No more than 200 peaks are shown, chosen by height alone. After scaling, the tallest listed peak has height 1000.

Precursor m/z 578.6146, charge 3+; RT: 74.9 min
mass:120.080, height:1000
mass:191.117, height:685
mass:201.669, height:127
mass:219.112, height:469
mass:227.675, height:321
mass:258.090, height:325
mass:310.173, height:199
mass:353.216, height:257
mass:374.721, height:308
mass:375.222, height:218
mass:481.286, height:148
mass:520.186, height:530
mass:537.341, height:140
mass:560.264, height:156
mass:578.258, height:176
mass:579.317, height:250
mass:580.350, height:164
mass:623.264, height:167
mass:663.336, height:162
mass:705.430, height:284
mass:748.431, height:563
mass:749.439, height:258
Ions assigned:
120.080	F immonium
191.117	a2
219.112	b2
258.090	int. PC[Carbamidomethyl]
310.173	y2
374.721	y6^2
375.222	y6^2 iso1
481.286	y3
520.186	int. PC[Carbamidomethyl]FD
580.350	y4
623.264	b5
748.431	y6
749.439	y6 iso1
Likeliest peptide: AFFPC[Carbamidomethyl]FDTPAVK[Carbamyl]YK
Confidence: possible

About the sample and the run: Derived from Homo sapiens. Recorded for this sample: material: colon biopsy tissue; clinical group: severe ulcerative colitis; treatment: none (no infliximab history). Proteolytic enzyme: trypsin. Spectra were acquired by HCD fragmentation; the instrument was Orbitrap Exploris 480.